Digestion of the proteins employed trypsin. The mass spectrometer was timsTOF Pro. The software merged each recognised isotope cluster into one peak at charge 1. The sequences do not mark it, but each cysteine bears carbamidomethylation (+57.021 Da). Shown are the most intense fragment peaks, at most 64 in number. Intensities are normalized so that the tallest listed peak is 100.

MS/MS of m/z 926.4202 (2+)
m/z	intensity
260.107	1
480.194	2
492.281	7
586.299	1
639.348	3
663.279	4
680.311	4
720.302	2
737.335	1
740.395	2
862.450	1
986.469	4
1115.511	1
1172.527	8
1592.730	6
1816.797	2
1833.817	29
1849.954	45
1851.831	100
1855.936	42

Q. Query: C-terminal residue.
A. Lysine, i.e. K.

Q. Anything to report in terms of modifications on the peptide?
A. Yes, the peptide carries lactylation on K5.

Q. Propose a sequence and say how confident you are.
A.
* QMYGK[Lactyl]GEMDTFPTFK | 90%

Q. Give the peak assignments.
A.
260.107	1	b2
480.194	2	b4
492.281	7	y4
586.299	1	?
639.348	3	y5
663.279	4	b5-NH3
680.311	4	b5
720.302	2	b6-NH3
737.335	1	b6
740.395	2	y6
862.450	1	?
986.469	4	y8
1115.511	1	y9
1172.527	8	y10
1592.730	6	y13
1816.797	2	?
1833.817	29	?
1849.954	45	?
1851.831	100	parent
1855.936	42	?